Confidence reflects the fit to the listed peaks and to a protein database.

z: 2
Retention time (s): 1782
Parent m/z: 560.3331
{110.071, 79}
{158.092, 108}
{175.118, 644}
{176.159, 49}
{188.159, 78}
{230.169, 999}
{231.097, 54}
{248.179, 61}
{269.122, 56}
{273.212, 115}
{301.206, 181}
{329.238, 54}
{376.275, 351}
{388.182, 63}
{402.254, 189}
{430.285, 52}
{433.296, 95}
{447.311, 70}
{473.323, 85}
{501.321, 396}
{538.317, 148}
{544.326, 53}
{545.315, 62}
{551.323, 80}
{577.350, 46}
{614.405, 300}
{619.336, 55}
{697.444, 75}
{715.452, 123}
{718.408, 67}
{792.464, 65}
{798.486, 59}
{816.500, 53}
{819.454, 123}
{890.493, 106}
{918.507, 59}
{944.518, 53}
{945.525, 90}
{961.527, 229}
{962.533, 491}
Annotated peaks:
ion	m/z
y1-NH3	158.092
y1	175.118
cleaved tag	230.169
internal TE	231.097
a1	273.212
b1	301.206
y3-NH3	388.182
b2	402.254
a3	473.323
b3	501.321
p-H2O^2	551.323
b4	614.405
y5	619.336
b5-H2O	697.444
b5	715.452
y6	718.408
b6-H2O	798.486
b6	816.500
y7	819.454
Possible sequences:
#1 (tmt)-ATVLTTER (99%)
Modified residues: a TMT 6/10/11-plex tag on the N-terminus; Elemental formula: C45[13C]4H87N12[15N]O16; Error: +1.6 ppm; Intensity explained: 62%; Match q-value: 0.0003

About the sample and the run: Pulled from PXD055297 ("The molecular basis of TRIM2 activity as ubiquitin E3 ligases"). Species listed for the study: Homo sapiens and Mus musculus. The proteins were cleaved with trypsin. These are HCD spectra.